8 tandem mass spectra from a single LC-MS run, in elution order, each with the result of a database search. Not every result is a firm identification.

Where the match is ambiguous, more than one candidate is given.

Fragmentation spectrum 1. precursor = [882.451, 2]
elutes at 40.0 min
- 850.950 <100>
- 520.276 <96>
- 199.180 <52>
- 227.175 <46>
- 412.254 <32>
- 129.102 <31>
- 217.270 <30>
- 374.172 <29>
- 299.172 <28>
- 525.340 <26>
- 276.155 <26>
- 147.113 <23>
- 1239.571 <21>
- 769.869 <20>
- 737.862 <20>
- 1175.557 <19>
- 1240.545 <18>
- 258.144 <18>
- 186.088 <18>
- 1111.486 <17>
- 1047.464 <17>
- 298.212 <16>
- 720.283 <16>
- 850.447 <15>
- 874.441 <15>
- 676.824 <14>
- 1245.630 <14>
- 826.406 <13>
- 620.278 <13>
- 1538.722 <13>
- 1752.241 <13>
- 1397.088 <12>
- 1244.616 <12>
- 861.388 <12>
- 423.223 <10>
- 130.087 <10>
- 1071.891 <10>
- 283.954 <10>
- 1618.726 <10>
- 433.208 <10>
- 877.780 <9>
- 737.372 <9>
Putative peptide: LLANLK[Carbamidomethyl]EM[Oxidation]EEPFEK
How sure: 20%
Runners-up: LLANLKE[Carbamidomethyl]M[Oxidation]EEPFEK 20%; LLANLKEM[Oxidation]E[Carbamidomethyl]EPFEK 20%; LLANLKEM[Oxidation]EE[Carbamidomethyl]PFEK 20%; another sequence or form 20%
Marked peaks (best match): y1-H2O at 129.102, y1-NH3 at 130.087, y1 at 147.113, internal-AN at 186.088, a2 at 199.180, b2 at 227.175, y2-H2O at 258.144, y2 at 276.155, b3 at 298.212, internal-LAN at 299.172, internal-EPF at 374.172, b4 at 412.254, y3 at 423.223, y4 at 520.276, b5 at 525.340, y9++ at 620.278, y10++ at 676.824, p-CH4SO++ at 850.447, y9-CH4SO at 1175.557, b10 at 1244.616

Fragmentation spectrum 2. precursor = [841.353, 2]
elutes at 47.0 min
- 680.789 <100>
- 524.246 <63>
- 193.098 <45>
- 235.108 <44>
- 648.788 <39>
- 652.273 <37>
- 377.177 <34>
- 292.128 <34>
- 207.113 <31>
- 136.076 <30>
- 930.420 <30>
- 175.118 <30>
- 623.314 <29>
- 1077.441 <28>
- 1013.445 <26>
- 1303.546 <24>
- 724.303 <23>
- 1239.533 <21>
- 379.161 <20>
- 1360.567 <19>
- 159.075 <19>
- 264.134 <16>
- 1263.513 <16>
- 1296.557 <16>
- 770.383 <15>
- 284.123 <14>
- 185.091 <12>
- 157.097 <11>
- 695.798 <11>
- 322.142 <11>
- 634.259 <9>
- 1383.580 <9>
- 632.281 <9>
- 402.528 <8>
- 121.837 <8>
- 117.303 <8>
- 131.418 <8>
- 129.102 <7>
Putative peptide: YASPE[Carbamidomethyl]M[Oxidation]C[Carbamidomethyl]FVFSDR
How sure: 75%
Runners-up: another sequence or form 25%
Marked peaks: imm Y at 136.076, internal-SP-CO at 157.097, internal-AS at 159.075, y1 at 175.118, internal-SP at 185.091, a2 at 207.113, b2 at 235.108, internal-PE[Carbamidomethyl] at 284.123, b3 at 322.142, y3 at 377.177, y4 at 524.246, y5 at 623.314, y10-CH4SO++ at 648.788, y10++ at 680.789, y11++ at 724.303, y6 at 770.383, y7 at 930.420, y8-CH4SO at 1013.445, y8 at 1077.441, y9 at 1263.513, y10 at 1360.567

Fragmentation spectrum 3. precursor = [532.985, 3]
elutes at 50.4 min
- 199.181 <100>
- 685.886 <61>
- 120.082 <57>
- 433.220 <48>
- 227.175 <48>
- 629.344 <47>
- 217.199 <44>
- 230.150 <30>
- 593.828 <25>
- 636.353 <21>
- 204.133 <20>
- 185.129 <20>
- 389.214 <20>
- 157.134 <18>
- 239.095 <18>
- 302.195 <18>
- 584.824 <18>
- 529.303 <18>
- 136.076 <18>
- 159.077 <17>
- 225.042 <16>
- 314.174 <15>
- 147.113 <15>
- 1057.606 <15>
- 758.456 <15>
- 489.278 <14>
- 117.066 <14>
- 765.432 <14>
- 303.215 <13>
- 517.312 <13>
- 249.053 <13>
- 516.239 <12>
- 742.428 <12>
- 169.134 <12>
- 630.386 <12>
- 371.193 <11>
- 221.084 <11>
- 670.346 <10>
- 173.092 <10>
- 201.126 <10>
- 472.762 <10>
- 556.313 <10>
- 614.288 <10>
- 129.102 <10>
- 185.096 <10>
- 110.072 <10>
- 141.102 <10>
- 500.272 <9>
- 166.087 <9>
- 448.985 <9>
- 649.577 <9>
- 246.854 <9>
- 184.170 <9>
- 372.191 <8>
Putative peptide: ILLAELE[Carbamidomethyl]QLKGQGK
How sure: 90%
Calculated mass: 1595.9247 Da
Organism: Homo sapiens
Marked peaks: y1-H2O at 129.102, y1 at 147.113, internal-LA-CO at 157.134, internal-LA at 185.129, a2 at 199.181, y2 at 204.133, b2 at 227.175, internal-LAE at 314.174, y4-NH3 at 372.191, y4 at 389.214, y8++ at 472.762, y5 at 517.312, y9++ at 529.303, internal-E[Carbamidomethyl]QLK at 556.313, y10-H2O++ at 584.824, y10++ at 593.828, y11++ at 629.344, y6 at 630.386, y12++ at 685.886, y13++ at 742.428, y7 at 758.456, y9 at 1057.606

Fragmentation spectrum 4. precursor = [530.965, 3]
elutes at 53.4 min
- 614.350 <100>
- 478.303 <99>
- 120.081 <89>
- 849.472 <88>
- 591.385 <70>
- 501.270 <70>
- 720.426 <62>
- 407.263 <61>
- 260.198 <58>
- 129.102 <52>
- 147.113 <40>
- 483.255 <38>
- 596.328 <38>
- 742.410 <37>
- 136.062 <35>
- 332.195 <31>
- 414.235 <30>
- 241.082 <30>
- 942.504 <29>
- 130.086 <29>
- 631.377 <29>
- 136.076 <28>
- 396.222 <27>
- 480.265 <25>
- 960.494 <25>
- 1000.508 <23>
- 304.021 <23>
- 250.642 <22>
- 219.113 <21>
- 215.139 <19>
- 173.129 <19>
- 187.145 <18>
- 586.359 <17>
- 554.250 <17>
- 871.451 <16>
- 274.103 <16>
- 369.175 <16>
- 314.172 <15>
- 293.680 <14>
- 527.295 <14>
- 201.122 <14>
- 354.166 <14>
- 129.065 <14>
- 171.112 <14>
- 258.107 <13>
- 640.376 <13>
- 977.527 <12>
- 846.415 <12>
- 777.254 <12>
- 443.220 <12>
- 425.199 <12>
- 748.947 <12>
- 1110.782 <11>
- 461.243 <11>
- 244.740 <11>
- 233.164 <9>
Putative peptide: [Carbamidomethyl]-KVESLQEEIAFLK
How sure: 45%
Runners-up: KVE[Carbamidomethyl]SLQEEIAFLK 25%; K[Carbamidomethyl]VESLQEEIAFLK 5%; another sequence or form 25%
Marked peaks (best match): imm F at 120.081, y1-H2O at 129.102, y1-NH3 at 130.086, y1 at 147.113, internal-SL-CO at 173.129, internal-SL at 201.122, internal-AF at 219.113, internal-QE at 258.107, y2 at 260.198, internal-EIA at 314.172, internal-IAF at 332.195, b3-H2O at 396.222, y3 at 407.263, b3 at 414.235, internal-EIAF at 461.243, y4 at 478.303, y8-H2O++ at 480.265, b4-H2O at 483.255, b4 at 501.270, a5 at 586.359, y5 at 591.385, b5 at 614.350, y6 at 720.426, b6 at 742.410, y7 at 849.472, b7 at 871.451, y8-NH3 at 960.494, y8 at 977.527

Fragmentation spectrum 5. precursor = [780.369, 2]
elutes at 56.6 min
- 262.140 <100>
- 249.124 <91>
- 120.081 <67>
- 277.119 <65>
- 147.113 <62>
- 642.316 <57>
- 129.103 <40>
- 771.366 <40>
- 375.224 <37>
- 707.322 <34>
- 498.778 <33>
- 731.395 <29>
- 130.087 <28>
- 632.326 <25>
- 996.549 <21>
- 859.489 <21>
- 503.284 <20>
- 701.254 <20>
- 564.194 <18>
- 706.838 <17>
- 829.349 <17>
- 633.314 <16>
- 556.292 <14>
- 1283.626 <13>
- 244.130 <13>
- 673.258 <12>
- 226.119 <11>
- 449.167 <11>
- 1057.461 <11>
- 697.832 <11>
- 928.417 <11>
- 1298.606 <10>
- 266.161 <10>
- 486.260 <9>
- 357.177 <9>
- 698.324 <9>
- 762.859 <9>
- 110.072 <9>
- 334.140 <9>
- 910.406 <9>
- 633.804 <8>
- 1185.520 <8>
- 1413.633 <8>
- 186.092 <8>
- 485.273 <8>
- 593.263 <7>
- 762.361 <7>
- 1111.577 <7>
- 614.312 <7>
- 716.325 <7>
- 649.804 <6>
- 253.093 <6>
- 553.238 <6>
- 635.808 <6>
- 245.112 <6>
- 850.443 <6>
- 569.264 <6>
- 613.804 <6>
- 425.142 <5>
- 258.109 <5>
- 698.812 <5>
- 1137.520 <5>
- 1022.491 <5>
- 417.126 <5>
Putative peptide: FEGDDHKVEQLDK
How sure: 99%
Calculated mass: 1558.7264 Da
Organism: Homo sapiens
Marked peaks: imm H at 110.072, imm F at 120.081, y1-H2O at 129.103, y1-NH3 at 130.087, y1 at 147.113, y2-H2O at 244.130, y2-NH3 at 245.112, a2 at 249.124, internal-DH at 253.093, internal-EQ at 258.109, y2 at 262.140, internal-HK at 266.161, b2 at 277.119, b3 at 334.140, internal-VEQ at 357.177, y3 at 375.224, internal-EGDD at 417.126, internal-GDDH at 425.142, b4 at 449.167, y4-H2O at 485.273, y4-NH3 at 486.260, y8++ at 498.778, y4 at 503.284, y9++ at 556.292, b5 at 564.194, b10++ at 593.263, y10++ at 613.804, y5-H2O at 614.312, y5 at 632.326, y11-H2O++ at 633.314, y11-NH3++ at 633.804, y11++ at 642.316, b11++ at 649.804, a6 at 673.258, y12-H2O++ at 697.832, b12-NH3++ at 698.812, b6 at 701.254, y12++ at 706.838, b12++ at 707.322, y6 at 731.395, p-H2O++ at 771.366, b7 at 829.349, y7 at 859.489, b8-H2O at 910.406, b8 at 928.417, y8 at 996.549, b9 at 1057.461, y9 at 1111.577, b10 at 1185.520, y11 at 1283.626, b11 at 1298.606, b12 at 1413.633

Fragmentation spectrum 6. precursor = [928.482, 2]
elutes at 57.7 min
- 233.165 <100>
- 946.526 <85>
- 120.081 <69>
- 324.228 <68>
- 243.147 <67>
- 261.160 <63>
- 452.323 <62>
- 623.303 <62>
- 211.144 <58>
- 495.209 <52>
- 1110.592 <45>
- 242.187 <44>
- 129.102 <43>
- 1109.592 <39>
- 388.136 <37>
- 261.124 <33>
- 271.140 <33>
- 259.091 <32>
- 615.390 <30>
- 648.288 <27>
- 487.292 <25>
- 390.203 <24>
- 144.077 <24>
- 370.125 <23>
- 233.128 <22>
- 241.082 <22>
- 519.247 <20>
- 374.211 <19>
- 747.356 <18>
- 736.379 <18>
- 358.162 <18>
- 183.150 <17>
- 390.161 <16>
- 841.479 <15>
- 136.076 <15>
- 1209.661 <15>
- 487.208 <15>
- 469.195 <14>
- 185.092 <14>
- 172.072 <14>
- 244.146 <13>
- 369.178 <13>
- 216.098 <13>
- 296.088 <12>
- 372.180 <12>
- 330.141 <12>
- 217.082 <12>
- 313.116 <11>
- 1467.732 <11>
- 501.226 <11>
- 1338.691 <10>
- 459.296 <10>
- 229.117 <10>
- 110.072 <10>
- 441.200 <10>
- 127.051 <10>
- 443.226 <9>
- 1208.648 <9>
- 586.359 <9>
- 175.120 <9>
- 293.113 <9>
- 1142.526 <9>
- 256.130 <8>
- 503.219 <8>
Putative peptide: FLEEEVYPLLKPYES
How sure: 90%
Calculated mass: 1854.9291 Da
Organism: Homo sapiens
Marked peaks: imm F at 120.081, imm Y at 136.076, internal-PL-CO at 183.150, internal-PL at 211.144, y2-H2O at 217.082, internal-EV at 229.117, internal-YP-CO at 233.128, a2 at 233.165, internal-EE-H2O at 241.082, internal-LK at 242.187, b2-H2O at 243.147, internal-EE at 259.091, internal-YP at 261.124, b2 at 261.160, internal-YE at 293.113, internal-PLL at 324.228, internal-EEV at 358.162, internal-EEE-H2O at 370.125, internal-LEE at 372.180, internal-YPL at 374.211, internal-EEE at 388.136, b3 at 390.203, internal-PLLK at 452.323, internal-EEEV at 487.208, internal-YPLL at 487.292, y4 at 495.209, b4 at 519.247, y5 at 623.303, b5 at 648.288, b6 at 747.356, y8 at 946.526, y9 at 1109.592, y9 isotope at 1110.592, y10 at 1208.648

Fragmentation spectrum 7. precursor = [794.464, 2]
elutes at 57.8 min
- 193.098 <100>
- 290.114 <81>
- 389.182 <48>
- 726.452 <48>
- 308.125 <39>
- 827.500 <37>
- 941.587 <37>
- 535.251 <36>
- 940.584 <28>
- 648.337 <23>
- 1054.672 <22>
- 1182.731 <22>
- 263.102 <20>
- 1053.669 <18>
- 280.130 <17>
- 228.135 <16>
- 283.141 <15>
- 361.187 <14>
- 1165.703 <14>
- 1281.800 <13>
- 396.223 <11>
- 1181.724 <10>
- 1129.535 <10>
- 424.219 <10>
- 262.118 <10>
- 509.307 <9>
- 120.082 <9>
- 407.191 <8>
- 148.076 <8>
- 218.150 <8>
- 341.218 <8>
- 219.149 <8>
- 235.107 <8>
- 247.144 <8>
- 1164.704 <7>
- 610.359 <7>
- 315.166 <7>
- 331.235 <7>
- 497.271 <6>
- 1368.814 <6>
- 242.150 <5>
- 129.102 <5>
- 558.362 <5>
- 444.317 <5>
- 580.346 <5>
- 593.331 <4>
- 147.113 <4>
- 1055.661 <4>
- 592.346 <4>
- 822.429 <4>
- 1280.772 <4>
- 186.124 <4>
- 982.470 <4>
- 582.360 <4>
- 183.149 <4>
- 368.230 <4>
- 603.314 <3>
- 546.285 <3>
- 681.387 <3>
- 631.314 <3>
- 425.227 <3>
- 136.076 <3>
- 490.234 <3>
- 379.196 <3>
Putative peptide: [Carbamidomethyl]-YSVQLLTPANLLAK
How sure: 75%
Runners-up: another sequence or form 25%
Marked peaks: y1-H2O at 129.102, imm Y at 136.076, y1 at 147.113, a1 at 193.098, y2 at 218.150, internal-VQ at 228.135, internal-QL at 242.150, a2 at 280.130, internal-PAN at 283.141, b2-H2O at 290.114, b2 at 308.125, internal-SVQ at 315.166, y3 at 331.235, internal-VQL at 341.218, a3 at 379.196, b3-H2O at 389.182, internal-PANL at 396.223, b3 at 407.191, y4 at 444.317, internal-PANLL at 509.307, b4 at 535.251, y5 at 558.362, internal-PANLLA at 580.346, y11-H2O++ at 582.360, b5-NH3 at 631.314, b5 at 648.337, y7 at 726.452, y8 at 827.500, y9 at 940.584, y10 at 1053.669, y10 isotope at 1054.672, y11-NH3 at 1164.704, y11 at 1181.724

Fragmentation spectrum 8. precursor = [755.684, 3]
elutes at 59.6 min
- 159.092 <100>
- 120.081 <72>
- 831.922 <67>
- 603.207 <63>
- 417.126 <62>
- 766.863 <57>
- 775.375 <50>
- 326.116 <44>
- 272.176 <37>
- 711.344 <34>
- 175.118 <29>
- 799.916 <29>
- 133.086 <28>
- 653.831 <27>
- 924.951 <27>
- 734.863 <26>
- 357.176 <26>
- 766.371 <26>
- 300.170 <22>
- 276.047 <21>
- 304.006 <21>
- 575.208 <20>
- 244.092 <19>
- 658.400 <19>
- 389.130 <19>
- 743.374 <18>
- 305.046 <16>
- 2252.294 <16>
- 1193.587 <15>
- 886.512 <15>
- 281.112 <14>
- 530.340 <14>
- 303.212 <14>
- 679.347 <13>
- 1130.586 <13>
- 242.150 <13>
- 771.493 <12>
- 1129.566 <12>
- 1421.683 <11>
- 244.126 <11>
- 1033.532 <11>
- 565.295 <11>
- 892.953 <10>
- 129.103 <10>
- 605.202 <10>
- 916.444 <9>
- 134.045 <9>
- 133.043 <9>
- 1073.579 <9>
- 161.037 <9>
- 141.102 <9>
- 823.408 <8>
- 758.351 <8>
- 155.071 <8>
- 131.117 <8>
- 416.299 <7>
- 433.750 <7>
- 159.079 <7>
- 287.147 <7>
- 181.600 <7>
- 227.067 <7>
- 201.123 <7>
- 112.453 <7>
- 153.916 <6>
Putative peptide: not identified

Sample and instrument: This sample is of Homo sapiens origin. Protease used: trypsin. The instrument was Q Exactive, and the fragmentation method was HCD.